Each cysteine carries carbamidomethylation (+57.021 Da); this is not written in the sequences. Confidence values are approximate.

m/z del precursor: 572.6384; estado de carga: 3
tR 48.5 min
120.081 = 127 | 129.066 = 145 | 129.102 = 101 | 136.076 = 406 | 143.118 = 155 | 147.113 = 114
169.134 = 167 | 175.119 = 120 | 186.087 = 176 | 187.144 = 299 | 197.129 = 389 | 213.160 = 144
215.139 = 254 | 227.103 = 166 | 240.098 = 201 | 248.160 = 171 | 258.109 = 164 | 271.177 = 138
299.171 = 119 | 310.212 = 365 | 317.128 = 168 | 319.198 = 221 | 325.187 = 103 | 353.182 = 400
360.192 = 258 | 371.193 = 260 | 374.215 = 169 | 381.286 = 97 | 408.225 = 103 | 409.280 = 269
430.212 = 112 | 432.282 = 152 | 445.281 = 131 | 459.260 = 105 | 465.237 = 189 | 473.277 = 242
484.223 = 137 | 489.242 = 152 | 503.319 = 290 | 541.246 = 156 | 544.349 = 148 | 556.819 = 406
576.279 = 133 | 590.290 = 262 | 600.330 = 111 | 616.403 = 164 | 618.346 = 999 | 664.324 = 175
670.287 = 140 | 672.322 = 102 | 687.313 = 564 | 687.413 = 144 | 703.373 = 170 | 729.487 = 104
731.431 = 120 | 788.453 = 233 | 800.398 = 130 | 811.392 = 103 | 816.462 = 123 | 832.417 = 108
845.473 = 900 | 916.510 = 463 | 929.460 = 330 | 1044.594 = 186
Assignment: EQLMGQIAGGIN[Deamidated]ALATK (0.99)
PTMs: deamidation on N12 | Molecular formula: C73H126N20O25S | Monoisotopic mass: 1714.8924 Da | Precursor mass error: +0.6 ppm | Bonds covered: 13 of 16 | Measured neutral mass: 1714.893 Da | Order taken from the database: E1-Q2, M4-Q6
Marked peaks: y6 618.346 | y9 845.473 | b6 687.313 | y10 916.510 | b3-H2O 353.182 | y5 503.319 | b3 371.193 | y8 788.453 | y3 319.198 | b2-H2O 240.098 | internal GQ 186.087 | y2 248.160 | internal MGQ 317.128 | b2 258.109 | b5-H2O 541.246 | y4 432.282 | internal AG 129.066 | b6-NH3 670.287 | b4-H2O 484.223 | b7 800.398 | y7 731.431 | internal GQI 299.171 | y1 147.113 | internal QLMG 430.212 | y6-H2O 600.330 | y1-H2O 129.102

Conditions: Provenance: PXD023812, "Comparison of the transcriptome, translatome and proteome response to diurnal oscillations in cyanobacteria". The sample derives from Synechocystis sp. PCC 6803 substr. GT-I. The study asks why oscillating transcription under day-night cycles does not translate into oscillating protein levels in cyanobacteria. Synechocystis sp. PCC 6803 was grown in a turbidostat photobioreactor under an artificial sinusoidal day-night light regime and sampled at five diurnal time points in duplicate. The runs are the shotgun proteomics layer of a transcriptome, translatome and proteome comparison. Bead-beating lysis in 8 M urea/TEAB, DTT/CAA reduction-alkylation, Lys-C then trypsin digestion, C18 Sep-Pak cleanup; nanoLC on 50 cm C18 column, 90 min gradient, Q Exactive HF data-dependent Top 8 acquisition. Proteins were subjected to digestion with trypsin. Note that the data were acquired on Q Exactive HF with HCD fragmentation.